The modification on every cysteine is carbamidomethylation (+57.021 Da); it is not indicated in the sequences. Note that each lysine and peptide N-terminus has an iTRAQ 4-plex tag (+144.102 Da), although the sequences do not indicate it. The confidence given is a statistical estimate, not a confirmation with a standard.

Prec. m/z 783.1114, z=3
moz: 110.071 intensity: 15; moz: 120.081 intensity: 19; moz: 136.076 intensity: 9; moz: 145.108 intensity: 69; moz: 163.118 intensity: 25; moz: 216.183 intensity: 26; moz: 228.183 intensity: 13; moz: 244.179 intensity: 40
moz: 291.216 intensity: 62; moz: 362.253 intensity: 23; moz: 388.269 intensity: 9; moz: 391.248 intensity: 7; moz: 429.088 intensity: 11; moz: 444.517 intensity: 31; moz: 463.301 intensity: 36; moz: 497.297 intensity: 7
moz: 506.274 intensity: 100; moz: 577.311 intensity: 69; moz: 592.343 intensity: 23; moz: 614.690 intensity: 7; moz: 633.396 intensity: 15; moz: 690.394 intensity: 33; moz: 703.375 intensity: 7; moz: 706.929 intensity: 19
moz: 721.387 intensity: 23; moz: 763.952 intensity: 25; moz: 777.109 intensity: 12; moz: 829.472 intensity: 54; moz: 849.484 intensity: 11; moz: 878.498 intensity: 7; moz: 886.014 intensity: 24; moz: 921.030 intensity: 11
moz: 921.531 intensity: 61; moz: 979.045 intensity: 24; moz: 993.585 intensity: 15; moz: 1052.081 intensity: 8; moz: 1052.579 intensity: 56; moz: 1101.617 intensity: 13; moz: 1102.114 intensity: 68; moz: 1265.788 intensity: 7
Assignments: {"120.081": "imm(F)", "145.108": "tag ion", "216.183": "a1", "244.179": "b1", "291.216": "y1", "362.253": "y2", "391.248": "b2", "463.301": "y3", "497.297": "y6++", "506.274": "b3", "577.311": "b4", "592.343": "y4", "614.690": "y12+++", "633.396": "y7++", "690.394": "b5", "703.375": "y5-H2O", "706.929": "y8++", "721.387": "y5", "763.952": "y9++", "777.109": "parent-H2O+++", "829.472": "y10++", "878.498": "b11++", "886.014": "y11++", "921.531": "y12++", "979.045": "y13++", "993.585": "y6", "1052.579": "y14++", "1265.788": "y7"}
Likeliest peptide: VFDAIMNFKKEETAK
Estimated probability: 0.99
Modified residues: only the fixed ones; Matched intensity: 79%; Backbone bonds with an ion: 14 of 14; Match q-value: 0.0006; Species: Homo sapiens; Precursor neutral mass: 2346.312 Da; Order taken from the database: none

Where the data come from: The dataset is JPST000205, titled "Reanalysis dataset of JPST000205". The sample analysed here came from Homo sapiens. Sample conditions: strain: HCT116; material: cells; health: colorectal cancer; itraq mix: metastatic clone (116, 117) vs non-metastatic parent clone (114, 115). The digestion used trypsin. Note that the instrument was LTQ Orbitrap Velos.